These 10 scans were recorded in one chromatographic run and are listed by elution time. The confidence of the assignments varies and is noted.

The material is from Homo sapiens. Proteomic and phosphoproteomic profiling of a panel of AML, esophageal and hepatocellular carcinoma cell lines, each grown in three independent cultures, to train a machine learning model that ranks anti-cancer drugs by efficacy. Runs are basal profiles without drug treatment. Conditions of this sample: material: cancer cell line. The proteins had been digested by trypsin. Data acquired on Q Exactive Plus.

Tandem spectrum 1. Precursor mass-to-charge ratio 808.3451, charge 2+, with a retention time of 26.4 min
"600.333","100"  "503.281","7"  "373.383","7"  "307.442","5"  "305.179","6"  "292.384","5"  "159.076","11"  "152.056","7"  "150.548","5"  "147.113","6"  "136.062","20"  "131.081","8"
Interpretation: SATDGNTS[Phospho]TTPPTSAK (confidence 25%); SATDGNTSTT[Phospho]PPTSAK (confidence 20%); SATDGNT[Phospho]STTPPTSAK (confidence 15%); SAT[Phospho]DGNTSTTPPTSAK (confidence 10%)
These differ only in where the modification sits.
Peaks accounted for (best match):
- 600.333: y6
- 159.076: b2
- 131.081: a2
- 503.281: y5
- 147.113: y1
- 305.179: y3

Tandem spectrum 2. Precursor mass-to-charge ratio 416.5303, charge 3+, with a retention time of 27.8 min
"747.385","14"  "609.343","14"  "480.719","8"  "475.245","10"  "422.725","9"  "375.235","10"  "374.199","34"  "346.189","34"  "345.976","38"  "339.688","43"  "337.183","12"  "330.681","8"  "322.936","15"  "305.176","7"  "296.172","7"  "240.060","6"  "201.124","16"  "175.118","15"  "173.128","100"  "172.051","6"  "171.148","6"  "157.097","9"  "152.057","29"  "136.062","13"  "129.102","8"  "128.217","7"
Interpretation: SLSPSS[Phospho]PHTVR (confidence 90%); SLSPS[Phospho]SPHTVR (confidence 5%)
These differ only in where the modification sits.
Mods: phosphorylation on S6; Molecular formula: C49H83N16O20P; Calculated mass: 1246.5707 Da; Error: -1.3 ppm; Backbone bonds with an ion: 5 of 10; Residues whose order the peaks leave open: S1-L2, P4-S6, P7-H8, T9-V10
Peaks accounted for (best match):
- 173.128: a2
- 339.688: y6-H3PO4^2
- 201.124: b2
- 175.118: y1
- 609.343: y5
- 475.245: y9-H3PO4^2
- 375.235: y3
- 480.719: y8^2
- 296.172: y5-H2O^2
- 305.176: y5^2

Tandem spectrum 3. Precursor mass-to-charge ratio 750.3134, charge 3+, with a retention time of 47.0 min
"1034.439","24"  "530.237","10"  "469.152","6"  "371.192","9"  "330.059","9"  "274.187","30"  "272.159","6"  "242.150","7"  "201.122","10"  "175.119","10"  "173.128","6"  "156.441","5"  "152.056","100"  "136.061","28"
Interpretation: LQELESC[Carbamidomethyl]SGLGSTS[Phospho]DDTDVR (confidence 30%); LQELESC[Carbamidomethyl]SGLGS[Phospho]TSDDTDVR (confidence 25%); LQELESC[Carbamidomethyl]SGLGST[Phospho]SDDTDVR (confidence 15%); LQELESC[Carbamidomethyl]SGLGSTSDDT[Phospho]DVR (confidence 15%)
These differ only in where the modification sits.
Peaks accounted for (best match):
- 274.187: y2
- 1034.439: y10-H3PO4
- 175.119: y1
- 371.192: b3
- 242.150: b2

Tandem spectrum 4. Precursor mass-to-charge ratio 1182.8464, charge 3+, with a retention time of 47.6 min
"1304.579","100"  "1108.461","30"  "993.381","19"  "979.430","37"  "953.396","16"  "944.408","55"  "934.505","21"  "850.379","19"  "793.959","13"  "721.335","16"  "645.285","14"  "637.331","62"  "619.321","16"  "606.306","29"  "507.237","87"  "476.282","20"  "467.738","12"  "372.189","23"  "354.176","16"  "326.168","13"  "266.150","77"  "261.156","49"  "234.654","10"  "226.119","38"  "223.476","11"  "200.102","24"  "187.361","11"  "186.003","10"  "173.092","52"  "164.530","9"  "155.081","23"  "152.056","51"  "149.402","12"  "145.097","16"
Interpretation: ATAQPPAPLSPDSGSPSPDSGSAS[Phospho]PVEEEDVGSSEK (confidence 60%); ATAQPPAPLSPDSGSPSPDSGS[Phospho]ASPVEEEDVGSSEK (confidence 15%); ATAQPPAPLSPDSGSPSPDS[Phospho]GSASPVEEEDVGSSEK (confidence 10%)
These differ only in where the modification sits.
Peaks accounted for (best match):
- 1304.579: y12
- 507.237: y5
- 266.150: PPA internal
- 637.331: b7
- 944.408: y19-H3PO4^2
- 173.092: b2
- 226.119: b3-H2O
- 979.430: y9
- 1108.461: y10
- 606.306: y6
- 200.102: AQ internal
- 155.081: b2-H2O
- 372.189: b4
- 934.505: b10
- 476.282: PPAPL internal
- 993.381: y19^2
- 850.379: y8
- 619.321: b7-H2O
- 354.176: b4-H2O
- 721.335: y7
- 145.097: a2
- 326.168: PVE internal

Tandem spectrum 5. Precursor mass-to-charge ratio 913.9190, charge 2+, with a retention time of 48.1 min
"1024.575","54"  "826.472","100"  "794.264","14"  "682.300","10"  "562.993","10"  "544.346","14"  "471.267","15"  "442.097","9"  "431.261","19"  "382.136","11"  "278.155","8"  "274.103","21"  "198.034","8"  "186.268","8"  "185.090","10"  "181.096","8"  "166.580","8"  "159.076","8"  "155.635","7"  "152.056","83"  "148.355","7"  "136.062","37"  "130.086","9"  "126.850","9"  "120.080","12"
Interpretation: SADAGSFS[Phospho]PTPGQIGGAVK (confidence 65%); SADAGS[Phospho]FSPTPGQIGGAVK (confidence 25%)
These differ only in where the modification sits.
Peaks accounted for (best match):
- 826.472: y9
- 1024.575: y11
- 274.103: b3
- 431.261: y5
- 544.346: y6
- 120.080: imm F
- 130.086: y1-NH3
- 159.076: b2

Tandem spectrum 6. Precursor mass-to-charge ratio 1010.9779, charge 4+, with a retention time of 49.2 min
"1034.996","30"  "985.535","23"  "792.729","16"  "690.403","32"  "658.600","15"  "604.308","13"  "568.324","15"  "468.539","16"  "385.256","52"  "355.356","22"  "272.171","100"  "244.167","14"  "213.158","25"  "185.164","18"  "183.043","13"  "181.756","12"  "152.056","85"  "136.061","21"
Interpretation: IVVGSSVAPGNTAPSPSSPTS[Phospho]PTSDATTSLEM[Oxidation]NNPHAIPR (confidence 10%); IVVGSSVAPGNTAPSPSS[Phospho]PTSPTSDATTSLEM[Oxidation]NNPHAIPR (confidence 10%); IVVGSSVAPGNTAPS[Phospho]PSSPTSPTSDATTSLEM[Oxidation]NNPHAIPR (confidence 10%)
These differ only in where the modification sits.
Peaks accounted for (best match):
- 272.171: y2
- 385.256: y3
- 690.403: y6
- 213.158: b2
- 185.164: a2

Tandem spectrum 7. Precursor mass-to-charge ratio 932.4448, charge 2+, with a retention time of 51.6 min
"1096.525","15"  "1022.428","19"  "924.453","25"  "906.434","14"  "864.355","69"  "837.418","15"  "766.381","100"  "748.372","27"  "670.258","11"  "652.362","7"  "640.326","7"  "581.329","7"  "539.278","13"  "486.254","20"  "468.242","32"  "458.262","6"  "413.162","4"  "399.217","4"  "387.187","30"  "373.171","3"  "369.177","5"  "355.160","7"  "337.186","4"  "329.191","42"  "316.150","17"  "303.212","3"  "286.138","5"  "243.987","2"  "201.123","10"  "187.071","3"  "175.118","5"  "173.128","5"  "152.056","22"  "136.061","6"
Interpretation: SIDAVIATASAPPSSS[Phospho]PGR (confidence 80%); SIDAVIATASAPPS[Phospho]SSPGR (confidence 15%)
These differ only in where the modification sits.
Peaks accounted for (best match):
- 766.381: y8-H3PO4
- 864.355: y8
- 329.191: y3
- 468.242: b5-H2O
- 387.187: b4
- 924.453: y10-H3PO4
- 486.254: b5
- 1022.428: y10
- 316.150: b3
- 837.418: y9-H3PO4
- 1096.525: y12-H3PO4
- 670.258: y6
- 201.123: b2
- 581.329: b6-H2O
- 652.362: b7-H2O
- 458.262: a5
- 369.177: b4-H2O
- 173.128: a2
- 286.138: DAV internal
- 175.118: y1
- 187.071: DA internal

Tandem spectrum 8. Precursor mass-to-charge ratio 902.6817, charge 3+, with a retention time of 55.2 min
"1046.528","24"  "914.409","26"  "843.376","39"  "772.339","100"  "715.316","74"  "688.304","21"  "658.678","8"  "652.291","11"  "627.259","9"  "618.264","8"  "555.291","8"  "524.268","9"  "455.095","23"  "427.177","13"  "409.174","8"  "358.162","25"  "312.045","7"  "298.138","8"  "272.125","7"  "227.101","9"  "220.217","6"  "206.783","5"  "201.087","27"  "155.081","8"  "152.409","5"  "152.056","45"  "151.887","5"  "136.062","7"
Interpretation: FSFC[Carbamidomethyl]C[Carbamidomethyl]S[Phospho]PEPEAEAEAAAGPGPC[Carbamidomethyl]ER (confidence 45%); FS[Phospho]FC[Carbamidomethyl]C[Carbamidomethyl]SPEPEAEAEAAAGPGPC[Carbamidomethyl]ER (confidence 15%)
These differ only in where the modification sits.
Peaks accounted for (best match):
- 772.339: y7
- 715.316: y6
- 843.376: y8
- 201.087: EA internal
- 914.409: y9
- 358.162: y6^2
- 227.101: PE internal
- 627.259: PEAEAE internal
- 618.264: y5
- 155.081: GP internal
- 298.138: PEA internal
- 272.125: AEA internal

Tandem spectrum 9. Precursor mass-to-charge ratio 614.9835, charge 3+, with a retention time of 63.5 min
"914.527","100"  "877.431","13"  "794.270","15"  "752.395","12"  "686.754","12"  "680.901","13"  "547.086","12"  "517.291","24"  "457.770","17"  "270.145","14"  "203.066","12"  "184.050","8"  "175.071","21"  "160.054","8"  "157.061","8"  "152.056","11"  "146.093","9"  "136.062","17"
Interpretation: DSLS[Phospho]PVLHPSDLILTR (confidence 60%)
Peaks accounted for:
- 914.527: y8
- 517.291: y9-H2O^2
- 175.071: a2
- 457.770: y8^2
- 680.901: y12^2
- 203.066: b2

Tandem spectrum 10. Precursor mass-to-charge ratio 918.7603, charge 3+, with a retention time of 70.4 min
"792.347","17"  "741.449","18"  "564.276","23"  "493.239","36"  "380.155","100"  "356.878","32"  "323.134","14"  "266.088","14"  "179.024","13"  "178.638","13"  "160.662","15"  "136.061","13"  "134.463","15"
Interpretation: [Gln->pyro-Glu]-QNPGLAYGNPYSGIQESSS[Phospho]PSPLSIK (confidence 35%); [Gln->pyro-Glu]-QNPGLAYGNPYSGIQESS[Phospho]SPSPLSIK (confidence 5%); [Gln->pyro-Glu]-QNPGLAYGNPYSGIQES[Phospho]SSPSPLSIK (confidence 5%)
These differ only in where the modification sits.
Peaks accounted for (best match):
- 380.155: b4
- 493.239: b5
- 564.276: b6
- 741.449: y7
- 323.134: b3